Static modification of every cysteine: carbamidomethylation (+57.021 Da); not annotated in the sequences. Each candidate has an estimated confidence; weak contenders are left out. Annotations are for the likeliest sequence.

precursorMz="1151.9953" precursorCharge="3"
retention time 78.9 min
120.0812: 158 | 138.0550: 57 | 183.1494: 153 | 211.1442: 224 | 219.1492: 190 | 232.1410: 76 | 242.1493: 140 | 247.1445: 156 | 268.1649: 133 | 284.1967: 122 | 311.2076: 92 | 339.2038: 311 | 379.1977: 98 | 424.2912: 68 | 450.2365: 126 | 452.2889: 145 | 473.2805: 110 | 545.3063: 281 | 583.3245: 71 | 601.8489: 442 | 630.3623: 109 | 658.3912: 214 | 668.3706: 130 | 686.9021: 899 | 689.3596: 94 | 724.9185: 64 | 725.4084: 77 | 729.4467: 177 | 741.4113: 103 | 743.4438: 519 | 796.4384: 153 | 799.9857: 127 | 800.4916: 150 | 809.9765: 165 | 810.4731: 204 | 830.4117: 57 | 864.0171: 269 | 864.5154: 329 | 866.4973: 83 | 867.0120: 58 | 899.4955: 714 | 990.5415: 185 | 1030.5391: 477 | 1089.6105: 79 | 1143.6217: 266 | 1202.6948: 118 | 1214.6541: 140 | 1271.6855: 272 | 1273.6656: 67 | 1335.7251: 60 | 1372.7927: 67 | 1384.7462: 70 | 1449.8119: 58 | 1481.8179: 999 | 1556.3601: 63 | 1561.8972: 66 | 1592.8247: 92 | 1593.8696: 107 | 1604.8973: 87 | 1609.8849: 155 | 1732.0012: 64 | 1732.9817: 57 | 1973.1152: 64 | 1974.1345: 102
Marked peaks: 1481.8179 = y14 | 899.4955 = y8 | 1030.5391 = y9 | 339.2038 = int. IQP | 1271.6855 = y12 | 1143.6217 = y10 | 211.1442 = int. PL | 810.4731 = b15(2+) iso1 | 219.1492 = a2 | 809.9765 = b15(2+) | 120.0812 = immonium F | 247.1445 = b2 | 1609.8849 = y15 | 796.4384 = y15-H2O(2+) | 183.1494 = int. PL-CO | 452.2889 = int. LIQP | 242.1493 = int. IQ | 1214.6541 = y11 | 268.1649 = int. PLG | 668.3706 = b6 | 284.1967 = int. IIG | 1202.6948 = y23(2+) | 473.2805 = y4 | 741.4113 = y14(2+) | 689.3596 = y6 | 1592.8247 = y15-NH3 | 866.4973 = b16(2+) | 232.1410 = y2 | 583.3245 = int. PLGAIM | 1384.7462 = y13 | 1561.8972 = b14 | 724.9185 = b13(2+) | 1732.0012 = b16 | 1335.7251 = b12
Leading candidate: VFPPNLERPTLAIIGLIQPLGAIMPISELQGR
Est. probability: 0.99
Mods: none | Theoretical neutral mass: 3452.9582 Da | Mass error: +1.7 ppm | Cleavages seen: 19 of 31 | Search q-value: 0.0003 | Protein's organism: Homo sapiens | Precursor neutral mass: 3452.964 Da

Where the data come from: Sample from Homo sapiens. The digesting enzyme was trypsin. Analysis was carried out on Q Exactive HF.